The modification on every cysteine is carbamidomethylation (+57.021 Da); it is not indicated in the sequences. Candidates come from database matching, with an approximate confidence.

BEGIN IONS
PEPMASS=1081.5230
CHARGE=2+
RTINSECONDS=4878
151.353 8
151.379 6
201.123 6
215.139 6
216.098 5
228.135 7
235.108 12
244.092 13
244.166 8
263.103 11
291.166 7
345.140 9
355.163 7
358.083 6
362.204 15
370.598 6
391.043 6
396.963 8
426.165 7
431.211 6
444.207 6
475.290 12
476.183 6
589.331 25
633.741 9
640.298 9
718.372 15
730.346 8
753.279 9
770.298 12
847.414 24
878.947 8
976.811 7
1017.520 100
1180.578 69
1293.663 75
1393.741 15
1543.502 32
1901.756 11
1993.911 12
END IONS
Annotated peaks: 291.166 is y3 +GSK, 362.204 is y4 +A, 475.290 is y5 +L, 589.331 is y6 +N, 718.372 is y7 +E, 847.414 is y8 +E, 1017.520 is y10 +GL, 1180.578 is y11 +Y, 1293.663 is y12 +L, 263.103 is b2 +DF, 426.165 is b3 +Y, 770.298 is b6 +TNE, 753.279 is b6-NH3, 235.108 is a2, 216.098 is int. TN, 228.135 is int. NL, 244.092 is int. NE, 345.140 is int. TNE, 444.207 is int. TNEV
Match: DFYTNEVLYGLEENLAGSK (99%)
Modified residues: none
Elemental formula: C97H144N22O34
Theoretical neutral mass: 2161.0215 Da
Precursor mass error: +4.6 ppm
Matched intensity: 69%
Bonds covered: 12 of 18
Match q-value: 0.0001
Precursor neutral mass: 2161.031 Da

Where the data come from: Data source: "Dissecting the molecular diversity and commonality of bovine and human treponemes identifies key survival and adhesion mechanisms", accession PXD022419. Comparative genomics of bovine digital dermatitis treponemes, human treponemes and a bovine gastrointestinal treponeme, supported by shotgun proteomics of the sequenced strains grown in routine culture. Proteomes were used to confirm expression of genes unique to bovine strains, such as the phosphate utilisation cluster and the mannuronic acid sugar pathway. Experimental condition: organism: Treponema phagedenis; material: cell pellet. The peptides result from digestion with trypsin. Instrument: Q Exactive.